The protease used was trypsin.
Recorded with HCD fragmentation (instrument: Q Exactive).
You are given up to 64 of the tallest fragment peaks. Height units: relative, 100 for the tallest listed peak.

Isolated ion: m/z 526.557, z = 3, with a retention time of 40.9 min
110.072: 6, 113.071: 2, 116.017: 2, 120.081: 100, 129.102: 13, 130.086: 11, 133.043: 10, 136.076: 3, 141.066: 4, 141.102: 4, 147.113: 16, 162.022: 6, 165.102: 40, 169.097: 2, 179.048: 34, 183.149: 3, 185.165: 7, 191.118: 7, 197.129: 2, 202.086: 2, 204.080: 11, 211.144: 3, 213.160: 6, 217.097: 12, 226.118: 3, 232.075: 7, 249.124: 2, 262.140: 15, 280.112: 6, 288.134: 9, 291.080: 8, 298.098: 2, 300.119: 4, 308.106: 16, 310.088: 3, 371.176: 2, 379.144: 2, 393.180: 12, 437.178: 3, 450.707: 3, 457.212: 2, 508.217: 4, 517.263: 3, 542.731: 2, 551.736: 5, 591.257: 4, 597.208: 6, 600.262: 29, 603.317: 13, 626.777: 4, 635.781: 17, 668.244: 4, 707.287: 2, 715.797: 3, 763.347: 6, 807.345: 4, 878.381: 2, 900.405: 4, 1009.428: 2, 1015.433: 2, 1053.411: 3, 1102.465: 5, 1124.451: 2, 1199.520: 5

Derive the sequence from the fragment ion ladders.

With m/z 526.557 and charge 3+, the precursor has a neutral mass of 1576.649 Da.

The y-ion series, read from the C-terminus, with a start of 19.018 (water plus a proton):
y1 147.113: +128.095 = K
y2 262.140: +115.027 = D
y3 393.180: +131.040 = M
y5 603.317: +210.137 = a gap that could be L/I + P
y6 763.347: +160.030 = C(+57.02)
y7 900.405: +137.058 = H
y8 1015.433: +115.028 = D
y9 1102.465: +87.032 = S
y10 1199.520: +97.055 = P
What remains between the final y ion and the whole peptide (MH+)? 378.14 = a gap, not read here

Beginning at a proton (1.007), read the b ions from the N-terminus:
b2 308.106: +307.099 = a gap that could be C(+57.02) + F
b3 379.144: +71.038 = A

Partial sequence: <gap 307.099>APSDHC[Carbamidomethyl]<gap 210.137>MDK.

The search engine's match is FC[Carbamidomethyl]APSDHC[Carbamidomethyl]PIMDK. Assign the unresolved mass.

307.099 Da is FC[Carbamidomethyl], whose residues add up to 307.099.
210.137 Da is PI, whose residues add up to 210.137.
The peptide's calculated mass is 1576.647 Da.

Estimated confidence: 0.99
Annotation: 120.081 imm(F); 600.262 y_10^2; 635.781 y_11^2; 147.113 y_1; 308.106 b_2; 262.140 y_2; 603.317 y_5; 129.102 y_1-H2O; 393.180 y_3; 204.080 C[Carbamidomethyl]A-CO internal; 130.086 y_1-NH3; 133.043 imm(C(cam)); 232.075 C[Carbamidomethyl]A internal; 280.112 a_2; 763.347 y_6; 597.208 PSDHC[Carbamidomethyl] internal; 110.072 imm(H); 551.736 y_9^2; 1199.520 y_10; 1102.465 y_9; 900.405 y_7; 141.102 AP-CO internal; 300.119 PSD internal; 626.777 y_11-H2O^2; 508.217 y_8^2; 591.257 y_10-H2O^2; 715.797 y_12^2; 183.149 PI-CO internal; 450.707 y_7^2; 437.178 PSDH internal; 211.144 PI internal; 457.212 PIMD internal; 542.731 y_9-H2O^2; 169.097 AP internal; 379.144 b_3; 298.098 HC[Carbamidomethyl] internal; 1015.433 y_8; 371.176 C[Carbamidomethyl]PI internal